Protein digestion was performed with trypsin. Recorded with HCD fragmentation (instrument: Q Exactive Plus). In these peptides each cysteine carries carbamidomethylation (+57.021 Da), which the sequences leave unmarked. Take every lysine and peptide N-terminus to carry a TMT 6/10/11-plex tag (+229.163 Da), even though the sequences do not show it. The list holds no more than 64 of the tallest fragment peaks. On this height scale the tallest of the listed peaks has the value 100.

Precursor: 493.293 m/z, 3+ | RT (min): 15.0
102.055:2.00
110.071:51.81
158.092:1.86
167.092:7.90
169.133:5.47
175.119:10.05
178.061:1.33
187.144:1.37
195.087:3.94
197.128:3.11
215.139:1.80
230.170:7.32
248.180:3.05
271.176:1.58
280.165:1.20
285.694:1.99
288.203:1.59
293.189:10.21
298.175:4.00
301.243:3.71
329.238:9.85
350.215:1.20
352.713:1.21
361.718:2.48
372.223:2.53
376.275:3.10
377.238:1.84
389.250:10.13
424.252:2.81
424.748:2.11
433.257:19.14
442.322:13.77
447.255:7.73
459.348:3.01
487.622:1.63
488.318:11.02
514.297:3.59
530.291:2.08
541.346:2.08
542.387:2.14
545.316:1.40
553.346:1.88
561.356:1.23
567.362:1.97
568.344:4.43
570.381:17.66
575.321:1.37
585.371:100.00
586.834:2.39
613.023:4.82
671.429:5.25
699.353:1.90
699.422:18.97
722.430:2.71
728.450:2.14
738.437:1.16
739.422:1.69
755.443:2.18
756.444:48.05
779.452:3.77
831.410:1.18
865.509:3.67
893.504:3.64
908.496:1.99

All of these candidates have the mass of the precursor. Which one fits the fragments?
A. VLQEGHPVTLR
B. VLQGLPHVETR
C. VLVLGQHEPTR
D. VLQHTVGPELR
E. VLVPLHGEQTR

Pick A, VLQEGHPVTLR. Matching b and y ions: 19 for A, 6 for B, 4 for C, 8 for D and 4 for E.

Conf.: 99%
Ion assignments: E immonium 102.055; H immonium 110.071; y1-NH3 158.092; int GH-CO 167.092; int PV-CO 169.133; y1 175.119; int TL-CO 187.144; int GH 195.087; int PV 197.128; int TL 215.139; cleaved tag 230.170; y2-NH3 271.176; int PVT-H2O 280.165; y2 288.203; y5²⁺ 293.189; int PVT 298.175; a1 301.243; b1 329.238; y6-H2O²⁺ 352.713; y6²⁺ 361.718; y3-NH3 372.223; y3 389.250; b2 442.322; b6²⁺ 447.255; p-NH3³⁺ 487.622; y4 488.318; a3 542.387; b8²⁺ 545.316; y5-H2O 567.362; y5-NH3 568.344; b3 570.381; y10²⁺ 575.321; y5 585.371; b9-H2O²⁺ 586.834; a4 671.429; b4 699.422; y6 722.430; a5 728.450; b5-H2O 738.437; b5-NH3 739.422; b5 756.444; y7 779.452; a6 865.509; b6 893.504; y8 908.496